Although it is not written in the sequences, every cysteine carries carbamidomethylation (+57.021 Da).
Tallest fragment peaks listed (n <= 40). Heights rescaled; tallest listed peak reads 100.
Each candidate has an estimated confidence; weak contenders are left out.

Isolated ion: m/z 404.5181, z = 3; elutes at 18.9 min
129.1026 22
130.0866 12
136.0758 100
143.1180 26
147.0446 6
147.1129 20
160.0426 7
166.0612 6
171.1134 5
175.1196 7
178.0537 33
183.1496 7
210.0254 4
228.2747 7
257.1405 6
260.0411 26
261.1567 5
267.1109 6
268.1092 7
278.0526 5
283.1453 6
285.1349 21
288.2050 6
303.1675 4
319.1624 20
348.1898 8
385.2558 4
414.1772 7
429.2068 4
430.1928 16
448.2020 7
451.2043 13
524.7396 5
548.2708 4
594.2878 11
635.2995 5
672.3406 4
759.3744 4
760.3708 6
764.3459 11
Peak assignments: 147.1129 y1+ +K, 319.1624 y3+ +GD, 548.2708 y5+ +TQ, 635.2995 y6+ +S, 764.3459 y7+ +E, 451.2043 y8++ +H, 524.7396 y9++ +F, 448.2020 b3+ +YFH, 129.1026 y1-H2O+, 130.0866 y1-NH3+, 429.2068 y4-H2O+, 430.1928 b3-H2O+, 283.1453 a2+, 257.1405 internal FH-CO, 267.1109 internal HE, 285.1349 internal FH, 414.1772 internal FHE, 136.0758 imm Y
Candidates, best first:
1. YFHESTQGDK, probability 99%
Modified residues: none
Chemical formula: C53H74N14O19
Backbone bonds with an ion: 7 of 9
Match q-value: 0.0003
Neutral mass: 1210.532 Da

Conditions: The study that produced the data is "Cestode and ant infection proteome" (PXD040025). Organism(s): Temnothorax nylanderi. Protease used: trypsin. Spectra from Q Exactive HF, fragmentation method HCD.